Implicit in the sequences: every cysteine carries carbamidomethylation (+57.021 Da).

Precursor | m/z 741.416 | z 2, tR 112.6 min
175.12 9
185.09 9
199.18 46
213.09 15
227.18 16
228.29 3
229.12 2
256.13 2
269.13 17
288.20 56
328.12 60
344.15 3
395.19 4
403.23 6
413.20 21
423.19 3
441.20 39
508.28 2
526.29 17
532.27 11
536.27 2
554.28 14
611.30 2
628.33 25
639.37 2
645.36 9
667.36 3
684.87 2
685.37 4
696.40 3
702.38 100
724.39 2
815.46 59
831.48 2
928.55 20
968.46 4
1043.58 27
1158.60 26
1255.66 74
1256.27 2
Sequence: ILPDDLLGLEDLR (confidence 0.99)
Cleavages seen: 12 of 12
Peaks accounted for: y1+ (175.12), int. PD-CO (185.09), a2+ (199.18), int. PD (213.09), b2+ (227.18), int. DL (229.12), y2+ (288.20), int. PDD (328.12), int. DDL (344.15), y3+ (403.23), int. LPDD (441.20), a5+ (526.29), y4+ (532.27), b5-H2O+ (536.27), b5+ (554.28), int. PDDLLG (611.30), y11++ (628.33), a6+ (639.37), y5+ (645.36), b6+ (667.36), y12++ (684.87), y6+ (702.38), y7+ (815.46), y8+ (928.55), y9+ (1043.58), y10+ (1158.60), y11+ (1255.66)

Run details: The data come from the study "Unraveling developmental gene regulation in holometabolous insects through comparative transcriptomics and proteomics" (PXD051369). Derived from Bombyx mori. The sample: material: whole animal; time: pupa, day 3 post-pupation; stage: pupa. The digestion used trypsin. The measurements used Orbitrap Exploris 480 as the mass spectrometer and HCD for fragmentation.